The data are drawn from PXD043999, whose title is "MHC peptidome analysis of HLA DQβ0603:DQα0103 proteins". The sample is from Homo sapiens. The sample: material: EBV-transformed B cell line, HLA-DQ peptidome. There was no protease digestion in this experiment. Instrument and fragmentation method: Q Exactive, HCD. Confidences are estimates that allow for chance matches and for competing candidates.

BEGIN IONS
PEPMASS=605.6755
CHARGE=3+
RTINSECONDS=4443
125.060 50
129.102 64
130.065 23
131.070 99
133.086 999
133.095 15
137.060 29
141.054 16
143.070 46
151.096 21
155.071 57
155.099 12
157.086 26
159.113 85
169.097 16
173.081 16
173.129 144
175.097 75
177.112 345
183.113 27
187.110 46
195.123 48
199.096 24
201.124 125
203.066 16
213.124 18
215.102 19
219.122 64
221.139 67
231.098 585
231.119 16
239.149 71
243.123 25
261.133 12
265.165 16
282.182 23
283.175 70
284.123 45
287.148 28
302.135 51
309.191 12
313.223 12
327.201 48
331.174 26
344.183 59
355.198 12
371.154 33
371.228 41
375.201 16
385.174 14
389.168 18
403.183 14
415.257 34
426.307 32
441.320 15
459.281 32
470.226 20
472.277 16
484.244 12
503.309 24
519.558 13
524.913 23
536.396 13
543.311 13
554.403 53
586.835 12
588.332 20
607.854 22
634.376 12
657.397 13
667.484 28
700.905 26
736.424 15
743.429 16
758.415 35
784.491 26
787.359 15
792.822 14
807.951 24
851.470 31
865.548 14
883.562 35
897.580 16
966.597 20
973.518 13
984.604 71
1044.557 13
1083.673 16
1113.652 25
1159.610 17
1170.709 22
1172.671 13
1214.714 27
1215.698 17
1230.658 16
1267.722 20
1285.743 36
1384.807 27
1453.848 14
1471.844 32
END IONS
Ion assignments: 231.10: y_2 +PD, 344.18: y_3 +L, 472.28: y_4 +K, 543.31: y_5 +A, 784.49: y_7 +KL, 897.58: y_8 +I, 1113.65: y_10 +SE, 1214.71: y_11 +T, 607.85: y_11²⁺, 700.91: y_13²⁺ +SV, 758.42: y_14²⁺ +D, 807.95: y_15²⁺ +V, 851.47: y_16²⁺ +S, 201.12: b_2 +IS, 1159.61: b_11, 1471.84: b_14 +LAK, 736.42: b_14²⁺, 183.11: b_2-H2O, 282.18: b_3-H2O, 484.24: b_5-H2O, 173.13: a_2, 284.12: SVD-H2O internal, 302.14: SVD internal, 313.22: KLA internal, 371.23: EIK internal, 389.17: SVDS internal, 403.18: DSVT internal, 426.31: IKLA internal, 441.32: KLAK internal
Top candidate: ISVDSVTSEIKLAKLPD
Confidence: 98%
Mods: none; Theoretical neutral mass: 1814.0037 Da; Backbone bonds with an ion: 13 of 16; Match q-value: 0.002; Protein: Desmoglein-2 (DSG2, Q14126); Position in protein: 438-454; Residues the ladder does not order: S5-V6, S8-E9, P16-D17